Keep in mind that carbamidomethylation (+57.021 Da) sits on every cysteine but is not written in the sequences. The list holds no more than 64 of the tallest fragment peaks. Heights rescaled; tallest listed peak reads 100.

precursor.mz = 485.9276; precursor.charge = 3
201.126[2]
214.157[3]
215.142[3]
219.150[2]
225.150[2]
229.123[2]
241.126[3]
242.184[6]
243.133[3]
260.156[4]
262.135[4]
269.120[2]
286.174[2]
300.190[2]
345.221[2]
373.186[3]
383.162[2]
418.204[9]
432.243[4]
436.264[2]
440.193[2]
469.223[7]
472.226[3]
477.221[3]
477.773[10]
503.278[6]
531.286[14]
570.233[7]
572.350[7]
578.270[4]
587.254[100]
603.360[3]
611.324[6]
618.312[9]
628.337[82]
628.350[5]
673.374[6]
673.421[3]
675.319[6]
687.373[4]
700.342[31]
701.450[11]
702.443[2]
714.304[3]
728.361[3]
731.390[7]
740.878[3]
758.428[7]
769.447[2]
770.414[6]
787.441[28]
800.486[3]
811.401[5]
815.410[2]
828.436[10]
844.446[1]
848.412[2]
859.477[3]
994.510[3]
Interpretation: REWDLKPIQDR
Assignment confidence: 0.99
Formula: C64H102N20O19 | Precursor mass error: -1.4 ppm | Intensity explained: 57% | Bonds covered: 6 of 10 | Order taken from the database: R1-W3, Q9-R11
Peak labels: y3 +QDR 418.204; y4 +I 531.286; y5 +P 628.337; b3 +REW 472.226; b4 +D 587.254; b5 +L 700.342; b6 +K 828.436; y5-17 611.324; b2-17 269.120; b4-17 570.233; b6-17 811.401; int(LK) 242.184

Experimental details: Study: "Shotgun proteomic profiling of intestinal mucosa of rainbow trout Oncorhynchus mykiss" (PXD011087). Organism(s): Oncorhynchus mykiss. Conditions of this sample: material: posterior intestinal mucosa; treatment: Yersinia ruckeri biotype 2 (A7959-11) bath exposure; time: 3 days post exposure; extract: FASP tryptic digest. The peptides result from digestion with trypsin. These spectra were measured on TripleTOF 5600.